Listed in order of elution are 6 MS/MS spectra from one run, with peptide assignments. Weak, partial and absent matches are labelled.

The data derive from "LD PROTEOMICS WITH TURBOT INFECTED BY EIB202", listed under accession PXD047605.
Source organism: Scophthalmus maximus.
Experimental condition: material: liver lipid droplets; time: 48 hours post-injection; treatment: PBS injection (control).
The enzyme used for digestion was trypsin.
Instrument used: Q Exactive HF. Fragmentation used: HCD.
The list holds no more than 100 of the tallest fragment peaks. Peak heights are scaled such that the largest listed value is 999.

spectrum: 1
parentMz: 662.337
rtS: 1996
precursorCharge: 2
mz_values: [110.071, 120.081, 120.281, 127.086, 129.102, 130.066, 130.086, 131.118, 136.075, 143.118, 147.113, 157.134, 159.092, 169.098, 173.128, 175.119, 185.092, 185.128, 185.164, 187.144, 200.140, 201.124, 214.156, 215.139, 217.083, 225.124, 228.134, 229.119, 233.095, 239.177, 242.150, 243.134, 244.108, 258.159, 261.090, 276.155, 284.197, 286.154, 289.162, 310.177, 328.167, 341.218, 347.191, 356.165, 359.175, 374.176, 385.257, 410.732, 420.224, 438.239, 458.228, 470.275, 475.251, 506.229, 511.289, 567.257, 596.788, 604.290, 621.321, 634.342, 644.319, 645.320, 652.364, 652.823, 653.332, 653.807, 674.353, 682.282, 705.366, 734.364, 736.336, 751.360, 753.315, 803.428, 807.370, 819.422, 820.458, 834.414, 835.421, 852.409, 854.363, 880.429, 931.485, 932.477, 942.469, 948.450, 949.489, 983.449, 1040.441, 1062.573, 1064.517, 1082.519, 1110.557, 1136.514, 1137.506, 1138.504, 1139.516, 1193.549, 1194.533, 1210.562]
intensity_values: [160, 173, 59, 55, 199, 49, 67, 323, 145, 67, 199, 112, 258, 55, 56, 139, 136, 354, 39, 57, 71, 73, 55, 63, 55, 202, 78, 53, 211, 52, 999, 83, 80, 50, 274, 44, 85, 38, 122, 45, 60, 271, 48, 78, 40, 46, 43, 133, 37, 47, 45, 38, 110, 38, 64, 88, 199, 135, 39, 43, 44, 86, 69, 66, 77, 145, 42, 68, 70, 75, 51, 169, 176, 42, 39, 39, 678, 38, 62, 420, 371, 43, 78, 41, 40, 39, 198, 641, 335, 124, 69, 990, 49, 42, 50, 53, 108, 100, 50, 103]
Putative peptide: IQVMTFEQAEK [almost certain, 99%]
Modifications: none; Theoretical neutral mass: 1322.6540 Da; Order not shown by the fragments: I1-Q2
What each peak is: {"147.113": "y1", "276.155": "y2", "347.191": "y3", "475.251": "y4", "604.290": "y5", "751.360": "y6", "852.409": "y7", "983.449": "y8", "1082.519": "y9", "242.150": "b2", "341.218": "b3", "129.102": "y1-H2O", "130.086": "y1-NH3", "458.228": "y4-NH3", "1064.517": "y9-H2O", "1193.549": "y10-NH3", "596.788": "y10-H2O^2", "225.124": "b2-NH3", "214.156": "a2", "653.332": "precursor-H2O^2", "359.175": "int(QVM)", "120.081": "F immonium"}

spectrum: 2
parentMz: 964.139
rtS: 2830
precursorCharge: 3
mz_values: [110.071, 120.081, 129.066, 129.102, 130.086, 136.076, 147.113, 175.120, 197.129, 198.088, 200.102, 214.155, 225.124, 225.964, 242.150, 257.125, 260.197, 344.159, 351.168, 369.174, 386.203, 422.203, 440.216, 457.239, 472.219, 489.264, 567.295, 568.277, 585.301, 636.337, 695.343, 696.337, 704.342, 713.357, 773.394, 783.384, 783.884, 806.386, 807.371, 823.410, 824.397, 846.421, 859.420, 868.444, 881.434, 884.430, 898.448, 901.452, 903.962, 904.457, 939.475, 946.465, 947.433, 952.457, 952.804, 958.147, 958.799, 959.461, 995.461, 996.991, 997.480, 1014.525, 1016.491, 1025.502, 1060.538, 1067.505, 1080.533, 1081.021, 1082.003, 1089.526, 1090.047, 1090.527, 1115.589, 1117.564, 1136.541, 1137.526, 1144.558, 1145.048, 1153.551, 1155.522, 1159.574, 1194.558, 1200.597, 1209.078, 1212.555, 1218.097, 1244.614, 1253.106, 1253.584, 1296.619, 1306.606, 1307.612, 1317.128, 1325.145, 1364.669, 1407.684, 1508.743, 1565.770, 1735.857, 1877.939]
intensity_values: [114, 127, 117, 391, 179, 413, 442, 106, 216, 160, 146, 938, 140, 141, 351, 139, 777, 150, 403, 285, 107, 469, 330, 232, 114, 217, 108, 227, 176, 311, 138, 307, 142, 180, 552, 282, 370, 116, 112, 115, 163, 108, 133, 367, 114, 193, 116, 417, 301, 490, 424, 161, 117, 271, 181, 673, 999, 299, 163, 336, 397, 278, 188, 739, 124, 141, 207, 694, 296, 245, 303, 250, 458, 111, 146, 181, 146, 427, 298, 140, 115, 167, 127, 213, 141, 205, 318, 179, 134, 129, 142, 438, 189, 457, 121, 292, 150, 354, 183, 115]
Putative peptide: QIGSAQQQGN[+0.9840]AAGLGTYETIQHFNDIK [almost certain, 99%]
Modifications: deamidation on N10; Theoretical neutral mass: 2889.3893 Da; Order not shown by the fragments: Q1-I2, N24-D25
What each peak is: {"147.113": "y1", "260.197": "y2", "489.264": "y4", "636.337": "y5", "773.394": "y6", "901.452": "y7", "1014.525": "y8", "1115.589": "y9", "1244.614": "y10", "1407.684": "y11", "704.342": "y11^2", "1508.743": "y12", "1565.770": "y13", "783.384": "y13^2", "1735.857": "y15", "868.444": "y15^2", "903.962": "y16^2", "1877.939": "y17", "939.475": "y17^2", "996.991": "y18^2", "1025.502": "y19^2", "1089.526": "y20^2", "1153.551": "y21^2", "1253.106": "y23^2", "1296.619": "y24^2", "1325.145": "y25^2", "242.150": "b2", "386.203": "b4", "457.239": "b5", "585.301": "b6", "713.357": "b7", "898.448": "b9", "1155.522": "b12", "1212.555": "b13", "129.102": "y1-H2O", "130.086": "y1-NH3", "884.430": "y7-NH3", "859.420": "y15-H2O^2", "1016.491": "y19-H2O^2", "1080.533": "y20-H2O^2", "1081.021": "y20-NH3^2", "1144.558": "y21-H2O^2", "1145.048": "y21-NH3^2", "1209.078": "y22-NH3^2", "225.124": "b2-NH3", "369.174": "b4-NH3", "440.216": "b5-NH3", "567.295": "b6-H2O", "568.277": "b6-NH3", "695.343": "b7-H2O", "696.337": "b7-NH3", "823.410": "b8-H2O", "824.397": "b8-NH3", "995.461": "b10-H2O", "1137.526": "b12-H2O", "1194.558": "b13-H2O", "1307.612": "b14-H2O", "1364.669": "b15-H2O", "214.155": "a2", "958.147": "precursor-H2O^3", "129.066": "int(AG)", "200.102": "int(AQ)", "257.125": "int(QQ)", "344.159": "int(GSAQ)", "110.071": "H immonium", "120.081": "F immonium", "136.076": "Y immonium", "783.884": "y13^2 isotope", "904.457": "y16^2 isotope"}

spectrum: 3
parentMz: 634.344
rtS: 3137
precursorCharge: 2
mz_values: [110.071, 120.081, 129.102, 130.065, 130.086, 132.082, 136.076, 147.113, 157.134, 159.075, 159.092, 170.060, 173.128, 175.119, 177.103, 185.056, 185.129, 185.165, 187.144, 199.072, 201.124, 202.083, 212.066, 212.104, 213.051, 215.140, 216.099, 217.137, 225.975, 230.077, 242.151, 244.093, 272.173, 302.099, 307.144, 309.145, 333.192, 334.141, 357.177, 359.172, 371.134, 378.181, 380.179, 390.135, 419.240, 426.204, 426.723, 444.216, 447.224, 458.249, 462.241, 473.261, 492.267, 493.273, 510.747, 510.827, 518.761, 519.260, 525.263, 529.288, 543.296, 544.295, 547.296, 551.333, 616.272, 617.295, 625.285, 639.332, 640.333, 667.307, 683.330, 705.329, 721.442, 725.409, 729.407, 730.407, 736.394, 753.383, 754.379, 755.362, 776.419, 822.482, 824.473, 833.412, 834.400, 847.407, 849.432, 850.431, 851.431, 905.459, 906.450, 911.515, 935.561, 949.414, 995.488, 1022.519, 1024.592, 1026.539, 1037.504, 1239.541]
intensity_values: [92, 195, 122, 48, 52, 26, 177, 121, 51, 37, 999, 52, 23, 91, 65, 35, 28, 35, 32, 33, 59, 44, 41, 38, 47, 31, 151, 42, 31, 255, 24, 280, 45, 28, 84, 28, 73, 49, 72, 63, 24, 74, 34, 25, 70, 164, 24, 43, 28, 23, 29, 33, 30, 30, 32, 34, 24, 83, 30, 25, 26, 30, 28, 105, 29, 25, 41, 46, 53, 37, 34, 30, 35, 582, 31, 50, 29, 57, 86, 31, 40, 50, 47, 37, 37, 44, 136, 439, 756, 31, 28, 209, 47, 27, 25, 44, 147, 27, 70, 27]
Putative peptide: [+57.0215]-GELSVPVAWPR [more likely than not, 65%] or GE[+57.0215]LSVPVAWPR [less likely, 10%] or none of these [less likely, 25%]
What each peak is, assuming the first: {"175.119": "y1", "272.173": "y2", "458.249": "y3", "529.288": "y4", "725.409": "y6", "824.473": "y7", "911.515": "y8", "1024.592": "y9", "244.093": "b2", "357.177": "b3", "444.216": "b4", "640.333": "b6", "426.204": "b4-H2O", "525.263": "b5-H2O", "216.099": "a2", "159.092": "W immonium"}

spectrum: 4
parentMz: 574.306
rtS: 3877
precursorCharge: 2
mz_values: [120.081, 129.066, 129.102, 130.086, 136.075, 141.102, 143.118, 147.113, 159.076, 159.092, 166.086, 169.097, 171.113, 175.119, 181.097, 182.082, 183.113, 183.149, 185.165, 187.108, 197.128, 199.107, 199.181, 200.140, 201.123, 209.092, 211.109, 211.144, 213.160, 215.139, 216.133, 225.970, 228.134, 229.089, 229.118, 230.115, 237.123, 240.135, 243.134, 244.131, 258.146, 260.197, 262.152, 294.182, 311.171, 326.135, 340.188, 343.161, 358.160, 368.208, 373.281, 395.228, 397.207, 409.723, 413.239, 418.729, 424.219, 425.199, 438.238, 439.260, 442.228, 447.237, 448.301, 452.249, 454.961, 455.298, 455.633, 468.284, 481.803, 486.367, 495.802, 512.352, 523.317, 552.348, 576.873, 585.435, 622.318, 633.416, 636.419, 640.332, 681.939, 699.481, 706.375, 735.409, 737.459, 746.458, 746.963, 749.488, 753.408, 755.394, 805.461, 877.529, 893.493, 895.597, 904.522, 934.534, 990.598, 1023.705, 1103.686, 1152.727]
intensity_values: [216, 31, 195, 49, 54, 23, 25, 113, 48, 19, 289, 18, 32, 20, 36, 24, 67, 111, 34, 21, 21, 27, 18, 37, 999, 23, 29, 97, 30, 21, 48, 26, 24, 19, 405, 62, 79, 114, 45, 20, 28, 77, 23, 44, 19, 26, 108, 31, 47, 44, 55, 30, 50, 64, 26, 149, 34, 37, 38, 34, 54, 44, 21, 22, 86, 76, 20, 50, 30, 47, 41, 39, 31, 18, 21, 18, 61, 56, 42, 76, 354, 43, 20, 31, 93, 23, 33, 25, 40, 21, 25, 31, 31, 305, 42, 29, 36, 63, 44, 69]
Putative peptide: QVDVPTLTGAF [almost certain, 99%]
Modifications: none; Theoretical neutral mass: 1146.5921 Da; Order not shown by the fragments: Q1-V2, P5-T6, T8-G9
What each peak is: {"166.086": "y1", "237.123": "y2", "706.375": "y7", "228.134": "b2", "343.161": "b3", "442.228": "b4", "640.332": "b6", "753.408": "b7", "211.109": "b2-NH3", "326.135": "b3-NH3", "424.219": "b4-H2O", "425.199": "b4-NH3", "622.318": "b6-H2O", "735.409": "b7-H2O", "200.140": "a2", "120.081": "F immonium"}

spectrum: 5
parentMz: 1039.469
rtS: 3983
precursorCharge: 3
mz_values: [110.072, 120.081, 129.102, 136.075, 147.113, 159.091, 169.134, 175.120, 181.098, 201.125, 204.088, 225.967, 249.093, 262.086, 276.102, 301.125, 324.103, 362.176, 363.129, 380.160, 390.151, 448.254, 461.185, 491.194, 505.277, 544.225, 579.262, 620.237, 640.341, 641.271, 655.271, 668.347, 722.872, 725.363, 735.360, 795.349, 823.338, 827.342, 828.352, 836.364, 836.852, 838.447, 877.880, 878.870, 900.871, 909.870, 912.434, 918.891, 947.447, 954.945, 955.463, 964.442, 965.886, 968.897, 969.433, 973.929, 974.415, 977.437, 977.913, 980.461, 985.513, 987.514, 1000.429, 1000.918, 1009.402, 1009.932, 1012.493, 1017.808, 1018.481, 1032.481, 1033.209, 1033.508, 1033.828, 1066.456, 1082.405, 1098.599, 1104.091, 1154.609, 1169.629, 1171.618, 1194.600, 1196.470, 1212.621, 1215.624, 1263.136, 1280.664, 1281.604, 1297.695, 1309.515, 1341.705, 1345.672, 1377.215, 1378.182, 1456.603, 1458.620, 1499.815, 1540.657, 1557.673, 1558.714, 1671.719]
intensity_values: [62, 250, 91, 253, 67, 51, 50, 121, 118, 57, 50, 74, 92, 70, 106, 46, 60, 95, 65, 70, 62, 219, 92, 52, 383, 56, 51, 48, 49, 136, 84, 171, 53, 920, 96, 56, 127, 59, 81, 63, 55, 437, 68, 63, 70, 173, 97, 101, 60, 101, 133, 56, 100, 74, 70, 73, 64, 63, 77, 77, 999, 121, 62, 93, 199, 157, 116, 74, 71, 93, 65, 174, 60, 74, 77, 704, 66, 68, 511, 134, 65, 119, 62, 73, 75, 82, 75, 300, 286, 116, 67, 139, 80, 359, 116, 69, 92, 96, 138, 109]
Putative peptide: YC[+57.0215]TGGFHGSDNLFTNM[+15.9949]QAIFIGYGPGFK isolated at M+1 [more likely than not, 65%] or YC[+57.0215]TGGFHGSDNLFTN[+0.9840]M[+15.9949]QAIFIGYGPGFK [less likely, 25%]
What each peak is, assuming the first: {"147.113": "y1", "448.254": "y4", "505.277": "y5", "668.347": "y6", "725.363": "y7", "838.447": "y8", "985.513": "y9", "1098.599": "y10", "1169.629": "y11", "1297.695": "y12", "722.872": "y13^2", "324.103": "b2", "1082.405": "b10", "1309.515": "b12", "655.271": "b12^2", "1456.603": "b13", "1557.673": "b14", "1671.719": "b15", "909.870": "b16^2", "1009.402": "b18^2", "129.102": "y1-H2O", "1280.664": "y12-NH3", "827.342": "b15-H2O^2", "900.871": "b16-H2O^2", "1000.918": "b18-NH3^2", "1017.808": "precursor-CH4SO^3", "262.086": "int(C[+57.0215]T)", "276.102": "int(M[+15.9949]Q)", "461.185": "int(NM[+15.9949]QA)", "491.194": "int(TNM[+15.9949]Q)", "110.072": "H immonium", "120.081": "F immonium", "136.075": "Y immonium"}

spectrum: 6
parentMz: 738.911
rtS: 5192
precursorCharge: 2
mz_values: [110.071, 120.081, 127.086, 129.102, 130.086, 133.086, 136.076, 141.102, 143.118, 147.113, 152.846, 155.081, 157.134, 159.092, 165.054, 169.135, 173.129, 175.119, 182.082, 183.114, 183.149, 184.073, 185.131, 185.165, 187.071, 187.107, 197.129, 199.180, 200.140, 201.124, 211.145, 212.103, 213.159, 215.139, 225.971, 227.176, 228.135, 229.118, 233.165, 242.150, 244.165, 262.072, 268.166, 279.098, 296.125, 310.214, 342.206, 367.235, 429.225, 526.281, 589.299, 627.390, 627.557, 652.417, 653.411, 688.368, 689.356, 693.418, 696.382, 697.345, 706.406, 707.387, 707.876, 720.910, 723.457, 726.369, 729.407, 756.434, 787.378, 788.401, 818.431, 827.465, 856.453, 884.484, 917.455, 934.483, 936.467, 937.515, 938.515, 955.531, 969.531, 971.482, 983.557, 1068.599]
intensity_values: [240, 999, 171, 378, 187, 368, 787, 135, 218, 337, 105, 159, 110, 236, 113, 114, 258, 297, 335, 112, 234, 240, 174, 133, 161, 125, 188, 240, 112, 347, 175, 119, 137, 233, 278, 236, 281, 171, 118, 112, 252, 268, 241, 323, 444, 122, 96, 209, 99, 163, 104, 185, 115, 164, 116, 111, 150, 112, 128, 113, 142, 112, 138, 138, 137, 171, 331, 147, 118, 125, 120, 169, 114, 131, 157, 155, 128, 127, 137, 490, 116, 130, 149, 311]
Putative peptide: GPLVFLEQALINY [almost certain, 99%]
Modifications: none; Theoretical neutral mass: 1475.8024 Da; Order not shown by the fragments: G1-P2, F5-L6
What each peak is: {"182.082": "y1", "296.125": "y2", "155.081": "b2", "268.166": "b3", "367.235": "b4", "627.390": "b6", "756.434": "b7", "884.484": "b8", "955.531": "b9", "1068.599": "b10", "279.098": "y2-NH3", "937.515": "b9-H2O", "938.515": "b9-NH3", "127.086": "a2", "310.214": "int(PLV)", "120.081": "F immonium", "136.076": "Y immonium"}